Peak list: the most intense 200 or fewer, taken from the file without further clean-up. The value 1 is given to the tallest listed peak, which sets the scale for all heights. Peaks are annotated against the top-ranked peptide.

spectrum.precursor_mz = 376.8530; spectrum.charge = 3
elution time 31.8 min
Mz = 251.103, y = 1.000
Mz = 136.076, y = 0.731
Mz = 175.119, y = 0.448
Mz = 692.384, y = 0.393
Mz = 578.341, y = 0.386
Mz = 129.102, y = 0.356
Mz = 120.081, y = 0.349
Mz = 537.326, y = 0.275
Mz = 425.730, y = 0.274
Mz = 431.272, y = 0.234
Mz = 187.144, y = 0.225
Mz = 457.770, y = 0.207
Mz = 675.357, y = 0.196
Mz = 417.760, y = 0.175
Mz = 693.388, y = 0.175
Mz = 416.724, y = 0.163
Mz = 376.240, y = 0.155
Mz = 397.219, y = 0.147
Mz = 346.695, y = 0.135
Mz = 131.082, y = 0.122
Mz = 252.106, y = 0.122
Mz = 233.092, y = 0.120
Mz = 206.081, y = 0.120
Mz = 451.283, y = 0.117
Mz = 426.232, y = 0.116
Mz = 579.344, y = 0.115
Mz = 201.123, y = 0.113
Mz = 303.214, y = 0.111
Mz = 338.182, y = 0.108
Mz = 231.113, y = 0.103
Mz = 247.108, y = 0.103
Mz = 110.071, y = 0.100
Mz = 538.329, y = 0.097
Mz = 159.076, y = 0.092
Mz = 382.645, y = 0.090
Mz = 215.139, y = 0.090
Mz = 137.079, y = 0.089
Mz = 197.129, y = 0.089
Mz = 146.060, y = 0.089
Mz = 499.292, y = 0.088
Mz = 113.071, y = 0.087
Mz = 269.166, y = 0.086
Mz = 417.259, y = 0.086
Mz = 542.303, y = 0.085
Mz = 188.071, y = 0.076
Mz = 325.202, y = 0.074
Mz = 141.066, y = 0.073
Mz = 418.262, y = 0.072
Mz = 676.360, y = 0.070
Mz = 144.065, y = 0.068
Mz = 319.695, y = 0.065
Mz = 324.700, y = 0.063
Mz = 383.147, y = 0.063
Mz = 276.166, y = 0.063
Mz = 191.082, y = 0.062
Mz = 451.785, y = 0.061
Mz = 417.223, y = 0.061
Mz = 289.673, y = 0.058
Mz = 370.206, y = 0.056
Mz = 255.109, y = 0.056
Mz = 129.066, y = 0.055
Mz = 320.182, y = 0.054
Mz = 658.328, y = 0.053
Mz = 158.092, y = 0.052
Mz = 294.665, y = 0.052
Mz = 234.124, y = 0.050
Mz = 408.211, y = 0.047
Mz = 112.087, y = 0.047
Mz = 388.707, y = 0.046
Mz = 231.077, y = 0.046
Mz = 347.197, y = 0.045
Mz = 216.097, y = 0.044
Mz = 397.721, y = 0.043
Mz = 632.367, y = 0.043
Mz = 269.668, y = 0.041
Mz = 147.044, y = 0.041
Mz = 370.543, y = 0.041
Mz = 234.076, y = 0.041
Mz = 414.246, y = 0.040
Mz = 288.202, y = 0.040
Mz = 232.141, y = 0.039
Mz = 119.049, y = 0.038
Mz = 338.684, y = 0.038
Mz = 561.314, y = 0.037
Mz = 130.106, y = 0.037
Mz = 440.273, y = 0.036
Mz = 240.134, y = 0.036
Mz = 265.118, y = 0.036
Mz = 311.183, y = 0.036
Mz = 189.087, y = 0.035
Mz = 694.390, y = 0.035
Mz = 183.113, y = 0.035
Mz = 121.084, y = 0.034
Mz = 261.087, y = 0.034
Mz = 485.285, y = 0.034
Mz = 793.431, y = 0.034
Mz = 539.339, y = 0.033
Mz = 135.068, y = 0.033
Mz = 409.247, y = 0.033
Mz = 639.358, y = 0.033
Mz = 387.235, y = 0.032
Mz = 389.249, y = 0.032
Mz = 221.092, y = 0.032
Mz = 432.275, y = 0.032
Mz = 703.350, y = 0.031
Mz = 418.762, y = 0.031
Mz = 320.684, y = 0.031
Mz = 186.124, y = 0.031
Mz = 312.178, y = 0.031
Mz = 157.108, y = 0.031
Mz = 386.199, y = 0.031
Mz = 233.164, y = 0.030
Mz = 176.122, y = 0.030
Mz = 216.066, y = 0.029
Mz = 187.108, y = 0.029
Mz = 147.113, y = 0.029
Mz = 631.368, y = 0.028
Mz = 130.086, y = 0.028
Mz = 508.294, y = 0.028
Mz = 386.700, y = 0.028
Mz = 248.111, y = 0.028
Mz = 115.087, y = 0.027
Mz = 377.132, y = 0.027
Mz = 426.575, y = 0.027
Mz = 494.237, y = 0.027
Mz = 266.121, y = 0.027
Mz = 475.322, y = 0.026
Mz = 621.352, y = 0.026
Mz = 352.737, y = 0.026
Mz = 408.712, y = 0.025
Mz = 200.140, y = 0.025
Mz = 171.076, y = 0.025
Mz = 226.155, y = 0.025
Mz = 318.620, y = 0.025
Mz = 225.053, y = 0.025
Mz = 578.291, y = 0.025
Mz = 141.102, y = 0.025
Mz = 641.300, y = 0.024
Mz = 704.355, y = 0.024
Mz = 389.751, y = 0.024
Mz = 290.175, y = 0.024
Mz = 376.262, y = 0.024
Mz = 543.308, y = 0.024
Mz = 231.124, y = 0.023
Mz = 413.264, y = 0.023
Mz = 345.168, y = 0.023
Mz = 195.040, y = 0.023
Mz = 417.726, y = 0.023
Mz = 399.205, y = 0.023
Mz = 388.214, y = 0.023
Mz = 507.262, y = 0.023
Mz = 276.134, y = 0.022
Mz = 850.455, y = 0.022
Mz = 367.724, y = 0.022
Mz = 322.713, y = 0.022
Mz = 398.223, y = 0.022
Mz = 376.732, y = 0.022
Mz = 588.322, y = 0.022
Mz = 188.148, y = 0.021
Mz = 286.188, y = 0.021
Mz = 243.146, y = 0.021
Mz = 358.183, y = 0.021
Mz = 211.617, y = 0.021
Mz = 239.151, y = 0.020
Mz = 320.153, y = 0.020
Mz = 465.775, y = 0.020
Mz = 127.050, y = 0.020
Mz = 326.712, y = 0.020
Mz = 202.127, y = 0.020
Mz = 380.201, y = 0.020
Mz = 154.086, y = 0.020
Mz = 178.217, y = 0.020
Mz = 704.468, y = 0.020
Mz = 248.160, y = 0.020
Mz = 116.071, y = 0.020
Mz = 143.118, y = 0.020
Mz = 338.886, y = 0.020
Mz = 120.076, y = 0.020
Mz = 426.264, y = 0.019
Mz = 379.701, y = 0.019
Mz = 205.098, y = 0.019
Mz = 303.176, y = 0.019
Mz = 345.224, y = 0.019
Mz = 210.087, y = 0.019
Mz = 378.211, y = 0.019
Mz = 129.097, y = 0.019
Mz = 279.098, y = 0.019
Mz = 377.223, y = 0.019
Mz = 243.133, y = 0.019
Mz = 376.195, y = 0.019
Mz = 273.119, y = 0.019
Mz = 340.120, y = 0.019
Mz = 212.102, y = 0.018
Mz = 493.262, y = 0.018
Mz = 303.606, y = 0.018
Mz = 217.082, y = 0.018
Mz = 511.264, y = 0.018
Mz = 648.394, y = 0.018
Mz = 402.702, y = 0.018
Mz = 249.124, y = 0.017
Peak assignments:
y(1) +R: 175.12
y(2) +K: 303.21
y(3) +Q: 431.27
y(4) +F: 578.34
y(4)^2: 289.67
y(5) +N: 692.38
y(5)^2: 346.70
y(6) +T: 793.43
y(6)^2: 397.22
y(7) +G: 850.46
y(7)^2: 425.73
y(8)^2 +Y: 507.26
b(2) +DY: 279.10
y(1)-18: 157.11
y(1)-17: 158.09
y(2)-17: 286.19
y(3)-18: 413.26
y(3)-17: 414.25
y(4)-17: 561.31
y(5)-17: 675.36
y(5)-17^2: 338.18
y(6)-18^2: 388.21
y(6)-17^2: 388.71
y(7)-18^2: 416.72
b(2)-18: 261.09
a(2): 251.10
internal-GT-28: 131.08
internal-GT-18: 141.07
internal-GT: 159.08
internal-TN: 216.10
internal-YG: 221.09
internal-GTN-18: 255.11
internal-GTN: 273.12
internal-FQ: 276.13
R-17 immonium: 112.09
F immonium: 120.08
Y immonium: 136.08
F immonium iso1: 121.08
Y immonium iso1: 137.08
y(1) iso1: 176.12
a(2) iso1: 252.11
y(4)^2 iso1: 290.18
y(5)-17^2 iso1: 338.68
y(5)^2 iso1: 347.20
y(6)^2 iso1: 397.72
y(6)^2 iso2: 398.22
y(7)-18^2 iso1: 417.22
y(7)-18^2 iso2: 417.73
y(7)^2 iso1: 426.23
y(3) iso1: 432.28
y(4) iso1: 579.34
y(5)-17 iso1: 676.36
y(5) iso1: 693.39
y(5) iso2: 694.39
Rank 1: DYGTNFQKR
How sure: secure
Modified residues: none
Chemical formula: C49H73N15O16
Theoretical neutral mass: 1127.5360 Da
Precursor mass error: +1.1 ppm
Intensity explained: 50%
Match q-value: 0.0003
Precursor neutral mass: 1127.537 Da
Order not fixed by the main ion series: none

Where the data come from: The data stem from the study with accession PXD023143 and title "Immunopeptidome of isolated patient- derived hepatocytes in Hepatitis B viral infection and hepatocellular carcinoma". Species of origin: Homo sapiens. No protease digestion was performed before the peptides were measured. How were the spectra acquired? On Orbitrap Fusion Lumos, using HCD.